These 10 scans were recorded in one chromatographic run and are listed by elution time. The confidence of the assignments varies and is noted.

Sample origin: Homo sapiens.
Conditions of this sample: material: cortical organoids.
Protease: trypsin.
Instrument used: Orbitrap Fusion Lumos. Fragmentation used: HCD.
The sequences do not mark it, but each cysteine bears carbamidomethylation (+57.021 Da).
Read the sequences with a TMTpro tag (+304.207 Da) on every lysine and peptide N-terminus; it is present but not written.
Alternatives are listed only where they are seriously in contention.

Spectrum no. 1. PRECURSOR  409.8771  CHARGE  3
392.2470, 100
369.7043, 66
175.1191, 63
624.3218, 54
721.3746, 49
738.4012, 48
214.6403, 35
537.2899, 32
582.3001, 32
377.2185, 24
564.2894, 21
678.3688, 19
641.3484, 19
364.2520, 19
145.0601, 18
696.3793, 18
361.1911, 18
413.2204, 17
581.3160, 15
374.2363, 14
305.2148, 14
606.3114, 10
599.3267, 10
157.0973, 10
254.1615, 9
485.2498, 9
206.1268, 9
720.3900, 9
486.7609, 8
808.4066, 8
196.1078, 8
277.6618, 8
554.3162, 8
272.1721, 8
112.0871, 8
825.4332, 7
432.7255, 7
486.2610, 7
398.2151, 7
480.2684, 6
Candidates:
1) SPSGS(ph)PRR (strong)
Modifications: phosphorylation on S5 | Elemental formula: C41[13C]7H84N15[15N]2O18P | Explained intensity: 53% | Bond coverage: 3 of 7 | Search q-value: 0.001 | Precursor neutral mass: 1226.609 Da | Stretches of unproven order: P2-S5, P6-R7
Peak identities: 175.1191 -> y1 | 214.6403 -> y3²⁺ | 392.2470 -> b1 | 206.1268 -> y3-NH3²⁺ | 554.3162 -> y5-H3PO4 | 277.6618 -> y5-H3PO4²⁺ | 641.3484 -> y6-H3PO4 | 738.4012 -> y7-H3PO4 | 369.7043 -> y7-H3PO4²⁺ | 364.2520 -> a1 | 377.2185 -> precursor-H3PO4³⁺ | 145.0601 -> SG internal | 254.1615 -> PR internal | 112.0871 -> immonium R-NH3 | 305.2148 -> cleaved tag

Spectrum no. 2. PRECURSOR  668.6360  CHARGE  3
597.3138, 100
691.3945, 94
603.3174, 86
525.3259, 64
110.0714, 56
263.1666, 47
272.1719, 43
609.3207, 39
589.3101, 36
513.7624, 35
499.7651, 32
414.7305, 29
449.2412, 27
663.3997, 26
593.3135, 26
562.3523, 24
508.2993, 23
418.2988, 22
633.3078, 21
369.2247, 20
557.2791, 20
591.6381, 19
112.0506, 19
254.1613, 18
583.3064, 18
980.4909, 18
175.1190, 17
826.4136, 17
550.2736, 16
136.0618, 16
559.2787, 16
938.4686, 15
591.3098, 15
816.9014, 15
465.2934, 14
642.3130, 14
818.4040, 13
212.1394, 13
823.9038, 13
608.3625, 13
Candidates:
1) LSGEHS(ph)ESST(ph)PRPR (strong)
2) LSGEHSES(ph)ST(ph)PRPR (very weak)
Too few site-determining ions to place the modification firmly.
Modifications: phosphorylation on S6 and phosphorylation on T10 | Elemental formula: C70[13C]7H129N23[15N]2O33P2 | Explained intensity: 48% | Bond coverage: 7 of 13 | Precursor neutral mass: 2002.886 Da | Stretches of unproven order: S2-G3, S6-T10, P11-R12
Peak identities (best match): 175.1190 -> y1 | 272.1719 -> y2 | 525.3259 -> y4 | 263.1666 -> y4²⁺ | 418.2988 -> b1 | 562.3523 -> b3 | 691.3945 -> b4 | 414.7305 -> b5²⁺ | 254.1613 -> y2-H2O | 508.2993 -> y4-NH3 | 608.3625 -> y5-H3PO4 | 449.2412 -> b6-H3PO4²⁺ | 513.7624 -> b7-H3PO4²⁺ | 557.2791 -> b8-H3PO4²⁺ | 663.3997 -> a4 | 110.0714 -> immonium H

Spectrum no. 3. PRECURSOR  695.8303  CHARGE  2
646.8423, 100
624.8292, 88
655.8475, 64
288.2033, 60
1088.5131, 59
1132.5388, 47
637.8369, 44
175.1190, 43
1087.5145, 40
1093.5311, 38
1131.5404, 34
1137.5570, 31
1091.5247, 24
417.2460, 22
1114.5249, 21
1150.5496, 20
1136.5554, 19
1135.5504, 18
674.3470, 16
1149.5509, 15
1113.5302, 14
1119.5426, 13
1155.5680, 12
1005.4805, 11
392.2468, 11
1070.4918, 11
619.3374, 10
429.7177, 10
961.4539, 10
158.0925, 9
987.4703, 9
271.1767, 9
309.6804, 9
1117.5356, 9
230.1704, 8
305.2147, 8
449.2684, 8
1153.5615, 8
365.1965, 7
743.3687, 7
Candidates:
1) SGTS(ph)QEELR (strong)
2) SGT(ph)SQEELR (very weak)
Too few site-determining ions to place the modification firmly.
Modifications: phosphorylation on S4 | Elemental formula: C47[13C]7H93N14[15N]2O24P | Explained intensity: 32% | Bond coverage: 6 of 8 | Precursor neutral mass: 1389.646 Da | Stretches of unproven order: T3-S4, Q5-E6
Peak identities (best match): 175.1190 -> y1 | 288.2033 -> y2 | 417.2460 -> y3 | 674.3470 -> y5 | 392.2468 -> b1 | 449.2684 -> b2 | 158.0925 -> y1-NH3 | 271.1767 -> y2-NH3 | 743.3687 -> y6-H3PO4 | 619.3374 -> b4-H3PO4 | 1005.4805 -> b7-H3PO4 | 646.8423 -> precursor-H3PO4²⁺ | 305.2147 -> cleaved tag

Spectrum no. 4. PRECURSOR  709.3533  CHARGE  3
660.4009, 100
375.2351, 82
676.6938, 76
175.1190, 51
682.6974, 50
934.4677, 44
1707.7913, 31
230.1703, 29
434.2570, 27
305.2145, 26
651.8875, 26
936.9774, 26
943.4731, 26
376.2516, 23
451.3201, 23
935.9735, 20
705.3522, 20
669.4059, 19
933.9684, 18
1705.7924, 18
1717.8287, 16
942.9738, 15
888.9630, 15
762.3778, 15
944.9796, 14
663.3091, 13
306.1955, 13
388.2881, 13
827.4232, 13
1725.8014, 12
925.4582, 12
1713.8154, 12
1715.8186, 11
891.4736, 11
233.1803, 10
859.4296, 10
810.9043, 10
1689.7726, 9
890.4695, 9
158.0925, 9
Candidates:
1) ECS(ph)VEKGTGDSLR (very strong)
Modifications: phosphorylation on S3 | Elemental formula: C72[13C]14H147N20[15N]4O33PS | Explained intensity: 34% | Bond coverage: 4 of 12 | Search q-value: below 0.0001 | Precursor neutral mass: 2125.038 Da | Stretches of unproven order: C2-K6, G7-D10, S11-L12
Peak identities: 175.1190 -> y1 | 375.2351 -> y3 | 705.3522 -> y7 | 434.2570 -> b1 | 158.0925 -> y1-NH3 | 663.3091 -> b3-H3PO4 | 762.3778 -> b4-H3PO4 | 827.4232 -> b10-H3PO4²⁺ | 676.6938 -> precursor-H3PO4³⁺ | 305.2145 -> cleaved tag

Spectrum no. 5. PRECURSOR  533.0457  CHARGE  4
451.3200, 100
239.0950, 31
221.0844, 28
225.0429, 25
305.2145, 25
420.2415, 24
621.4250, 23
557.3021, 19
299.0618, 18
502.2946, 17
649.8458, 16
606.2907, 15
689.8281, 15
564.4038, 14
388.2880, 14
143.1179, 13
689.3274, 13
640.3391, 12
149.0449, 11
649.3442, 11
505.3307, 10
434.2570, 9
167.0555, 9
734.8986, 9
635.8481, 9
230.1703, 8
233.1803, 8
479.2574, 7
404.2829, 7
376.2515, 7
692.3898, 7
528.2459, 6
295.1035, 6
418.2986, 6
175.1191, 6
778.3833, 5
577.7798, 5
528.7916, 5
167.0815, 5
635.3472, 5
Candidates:
1) AGS(ph)PSRDVGPSLGLK (strong)
Modifications: phosphorylation on S3 | Elemental formula: C77[13C]14H156N21[15N]4O30P | Explained intensity: 51% | Bond coverage: 7 of 14 | Precursor neutral mass: 2128.154 Da | Stretches of unproven order: G2-D7, P10-L12
Peak identities: 451.3200 -> y1 | 564.4038 -> y2 | 621.4250 -> y3 | 376.2515 -> b1 | 528.2459 -> b7²⁺ | 577.7798 -> b8²⁺ | 606.2907 -> b9²⁺ | 502.2946 -> b3-H3PO4 | 479.2574 -> b7-H3PO4²⁺ | 557.3021 -> b9-H3PO4²⁺ | 649.3442 -> b11-H3PO4²⁺ | 689.3274 -> b11-H2O²⁺ | 528.7916 -> precursor-NH3⁴⁺ | 305.2145 -> cleaved tag | 649.8458 -> b11-H3PO4²⁺ M+1 | 689.8281 -> b11-H2O²⁺ M+1

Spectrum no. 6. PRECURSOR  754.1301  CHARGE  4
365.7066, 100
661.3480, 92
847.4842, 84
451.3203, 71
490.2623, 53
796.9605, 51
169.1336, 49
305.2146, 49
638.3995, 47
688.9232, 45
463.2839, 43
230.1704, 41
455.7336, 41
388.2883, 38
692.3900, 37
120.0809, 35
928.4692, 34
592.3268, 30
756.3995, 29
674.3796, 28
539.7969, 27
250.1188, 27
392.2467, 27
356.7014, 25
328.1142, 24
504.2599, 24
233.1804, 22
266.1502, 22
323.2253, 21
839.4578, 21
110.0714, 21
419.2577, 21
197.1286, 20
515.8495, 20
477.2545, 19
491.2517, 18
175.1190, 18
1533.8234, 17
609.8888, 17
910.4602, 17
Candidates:
1) SAES(ph)PTS(ph)PVTSETGSTFKK (strong)
2) SAES(ph)PT(ph)SPVTSETGSTFKK (very weak)
Too few site-determining ions to place the modification firmly.
Modifications: phosphorylation on S4 and phosphorylation on S7 | Elemental formula: C106[13C]21H210N24[15N]6O48P2 | Explained intensity: 43% | Bond coverage: 10 of 18 | Precursor neutral mass: 3012.491 Da | Stretches of unproven order: S4-V9, S11-E12, S15-T16, F17-K18
Peak identities (best match): 451.3203 -> y1 | 515.8495 -> y3²⁺ | 609.8888 -> y5²⁺ | 638.3995 -> y6²⁺ | 688.9232 -> y7²⁺ | 796.9605 -> y9²⁺ | 847.4842 -> y10²⁺ | 392.2467 -> b1 | 463.2839 -> b2 | 592.3268 -> b3 | 661.3480 -> b4-H3PO4 | 120.0809 -> immonium F | 305.2146 -> cleaved tag

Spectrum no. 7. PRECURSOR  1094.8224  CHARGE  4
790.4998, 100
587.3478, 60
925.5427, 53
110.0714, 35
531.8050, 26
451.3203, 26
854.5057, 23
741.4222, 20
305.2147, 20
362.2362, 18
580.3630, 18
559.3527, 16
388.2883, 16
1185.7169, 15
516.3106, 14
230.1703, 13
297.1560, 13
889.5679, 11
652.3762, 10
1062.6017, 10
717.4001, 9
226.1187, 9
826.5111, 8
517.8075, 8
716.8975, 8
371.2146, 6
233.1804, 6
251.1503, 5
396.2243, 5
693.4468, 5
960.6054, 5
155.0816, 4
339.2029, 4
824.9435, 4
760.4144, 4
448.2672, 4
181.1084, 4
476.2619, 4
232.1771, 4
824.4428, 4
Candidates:
1) GPGAPGLAHLQESQAGS(ph)DTDVEEGKAPQAVPLEK (weak)
2) GPGAPGLAHLQESQAGSDT(ph)DVEEGKAPQAVPLEK (weak)
Too few site-determining ions to place the modification firmly.
Precursor neutral mass: 4375.260 Da
Peak identities (best match): 451.3203 -> y1 | 580.3630 -> y2 | 693.4468 -> y3 | 790.4998 -> y4 | 889.5679 -> y5 | 960.6054 -> y6 | 1185.7169 -> y8 | 362.2362 -> b1 | 516.3106 -> b3 | 587.3478 -> b4 | 741.4222 -> b6 | 854.5057 -> b7 | 925.5427 -> b8 | 1062.6017 -> b9 | 531.8050 -> b9²⁺ | 652.3762 -> b11²⁺ | 716.8975 -> b12²⁺ | 760.4144 -> b13²⁺ | 824.4428 -> b14²⁺ | 559.3527 -> a4 | 826.5111 -> a7 | 155.0816 -> PG internal | 226.1187 -> PQ internal | 251.1503 -> HL internal | 297.1560 -> APQ internal | 339.2029 -> APGL internal | 396.2243 -> PQAV internal | 476.2619 -> PGLAH internal | 110.0714 -> immonium H | 305.2147 -> cleaved tag | 717.4001 -> b12²⁺ M+1 | 824.9435 -> b14²⁺ M+1

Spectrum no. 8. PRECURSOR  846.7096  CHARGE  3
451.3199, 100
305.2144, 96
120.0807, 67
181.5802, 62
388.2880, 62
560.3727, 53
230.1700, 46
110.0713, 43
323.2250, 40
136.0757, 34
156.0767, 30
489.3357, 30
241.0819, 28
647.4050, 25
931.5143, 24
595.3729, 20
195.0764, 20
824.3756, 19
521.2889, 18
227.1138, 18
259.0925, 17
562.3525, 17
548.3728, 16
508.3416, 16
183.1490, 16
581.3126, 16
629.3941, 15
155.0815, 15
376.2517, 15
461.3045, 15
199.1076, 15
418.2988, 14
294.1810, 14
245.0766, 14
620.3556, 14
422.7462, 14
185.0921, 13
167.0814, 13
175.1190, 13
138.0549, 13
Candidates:
1) ALASNT(ph)SFFSGCSPIEEEAH (weak)
2) ALASNTSFFSGCS(ph)PIEEEAH (very weak)
3) ALAS(ph)NTSFFSGCSPIEEEAH (very weak)
Too few site-determining ions to place the modification firmly.
Precursor neutral mass: 2537.107 Da
Peak identities (best match): 156.0767 -> y1 | 227.1138 -> y2 | 824.3756 -> y7 | 376.2517 -> b1 | 489.3357 -> b2 | 560.3727 -> b3 | 647.4050 -> b4 | 629.3941 -> b4-H2O | 931.5143 -> b7-H3PO4 | 110.0713 -> immonium H | 120.0807 -> immonium F | 305.2144 -> cleaved tag

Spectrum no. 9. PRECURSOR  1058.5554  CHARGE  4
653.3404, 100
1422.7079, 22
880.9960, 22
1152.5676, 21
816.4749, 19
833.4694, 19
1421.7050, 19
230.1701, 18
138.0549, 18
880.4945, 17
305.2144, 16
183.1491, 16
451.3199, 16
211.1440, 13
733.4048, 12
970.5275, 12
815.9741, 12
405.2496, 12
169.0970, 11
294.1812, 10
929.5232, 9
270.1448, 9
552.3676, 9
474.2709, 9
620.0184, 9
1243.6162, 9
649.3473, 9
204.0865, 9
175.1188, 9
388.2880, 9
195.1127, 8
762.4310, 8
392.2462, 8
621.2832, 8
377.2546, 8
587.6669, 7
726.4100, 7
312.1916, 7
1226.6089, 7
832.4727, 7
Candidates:
1) ESQLAHIKDEPPPLS(ph)PAPLTPATPSSLDPFFSR (weak)
2) ESQLAHIKDEPPPLSPAPLT(ph)PATPSSLDPFFSR (very weak)
Too few site-determining ions to place the modification firmly.
Precursor neutral mass: 4230.192 Da
Peak identities (best match): 175.1188 -> y1 | 653.3404 -> y5 | 1152.5676 -> y10 | 1421.7050 -> y13 | 649.3473 -> b3 | 762.4310 -> b4 | 833.4694 -> b5 | 970.5275 -> b6 | 815.9741 -> b9²⁺ | 880.4945 -> b10²⁺ | 270.1448 -> TPA internal | 294.1812 -> PLT-H2O internal | 312.1916 -> PLT internal | 405.2496 -> PPPL internal | 305.2144 -> cleaved tag | 816.4749 -> b9²⁺ M+1 | 880.9960 -> b10²⁺ M+1 | 1422.7079 -> y13 M+1

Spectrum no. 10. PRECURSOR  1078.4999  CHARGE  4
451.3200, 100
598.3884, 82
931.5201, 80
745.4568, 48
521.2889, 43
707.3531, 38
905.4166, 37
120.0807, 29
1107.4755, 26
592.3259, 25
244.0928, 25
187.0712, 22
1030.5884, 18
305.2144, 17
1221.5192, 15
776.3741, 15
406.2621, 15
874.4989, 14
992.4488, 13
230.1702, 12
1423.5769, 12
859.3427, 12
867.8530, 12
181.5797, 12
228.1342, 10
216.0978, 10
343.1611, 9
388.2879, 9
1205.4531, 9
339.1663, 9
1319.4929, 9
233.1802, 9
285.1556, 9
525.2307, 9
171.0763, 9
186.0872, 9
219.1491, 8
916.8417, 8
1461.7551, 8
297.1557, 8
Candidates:
1) TDADS(ph)ESDNSDNNTIFVQGLGEGVSTDQVGEFFK (strong)
2) TDADSES(ph)DNSDNNTIFVQGLGEGVSTDQVGEFFK (very weak)
Too few site-determining ions to place the modification firmly.
Modifications: phosphorylation on S5 | Elemental formula: C168[13C]14H279N42[15N]4O72P | Explained intensity: 86% | Bond coverage: 13 of 33 | Precursor neutral mass: 4309.970 Da | Stretches of unproven order: S5-D8, S10-V24, S25-Q28
Peak identities (best match): 451.3200 -> y1 | 598.3884 -> y2 | 745.4568 -> y3 | 874.4989 -> y4 | 931.5201 -> y5 | 1030.5884 -> y6 | 1461.7551 -> y10 | 406.2621 -> b1 | 521.2889 -> b2 | 592.3259 -> b3 | 707.3531 -> b4 | 1205.4531 -> b8 | 1319.4929 -> b9 | 776.3741 -> b5-H3PO4 | 905.4166 -> b6-H3PO4 | 992.4488 -> b7-H3PO4 | 1107.4755 -> b8-H3PO4 | 1221.5192 -> b9-H3PO4 | 1423.5769 -> b11-H3PO4 | 186.0872 -> QG internal | 187.0712 -> DA internal | 216.0978 -> NT internal | 228.1342 -> VQ internal | 244.0928 -> DQ internal | 285.1556 -> VQG internal | 343.1611 -> DQV internal | 120.0807 -> immonium F | 305.2144 -> cleaved tag